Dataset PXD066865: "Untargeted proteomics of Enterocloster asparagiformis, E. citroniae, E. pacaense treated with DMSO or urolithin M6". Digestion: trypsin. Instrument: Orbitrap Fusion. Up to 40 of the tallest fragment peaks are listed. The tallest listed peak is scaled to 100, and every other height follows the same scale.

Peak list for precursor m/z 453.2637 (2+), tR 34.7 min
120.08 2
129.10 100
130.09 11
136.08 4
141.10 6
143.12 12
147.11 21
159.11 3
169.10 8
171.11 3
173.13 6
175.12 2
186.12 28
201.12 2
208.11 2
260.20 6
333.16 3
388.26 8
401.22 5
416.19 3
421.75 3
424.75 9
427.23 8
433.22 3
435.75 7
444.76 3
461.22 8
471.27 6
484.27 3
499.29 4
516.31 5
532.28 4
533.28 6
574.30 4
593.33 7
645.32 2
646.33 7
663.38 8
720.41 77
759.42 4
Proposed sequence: GKGFQGAIK
Chance of being right: 0.99
Also possible: none in contention
Mods: none
Theoretical neutral mass: 904.5131 Da
Error: -0.2 ppm
Explained intensity: 74%
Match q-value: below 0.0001
Neutral mass: 904.513 Da
Residues whose order the peaks leave open: G6-A7
Interpreted peaks:
| m/z | ion |
|---|---|
| 120.08 | imm F |
| 129.10 | y1-H2O |
| 130.09 | y1-NH3 |
| 147.11 | y1 |
| 169.10 | b2-NH3 |
| 186.12 | b2 |
| 260.20 | y2 |
| 333.16 | internal-GFQ |
| 388.26 | y4 |
| 424.75 | y8++ |
| 444.76 | precursor-NH3++ |
| 499.29 | y5-NH3 |
| 516.31 | y5 |
| 646.33 | b7 |
| 663.38 | y6 |
| 720.41 | y7 |
| 759.42 | b8 |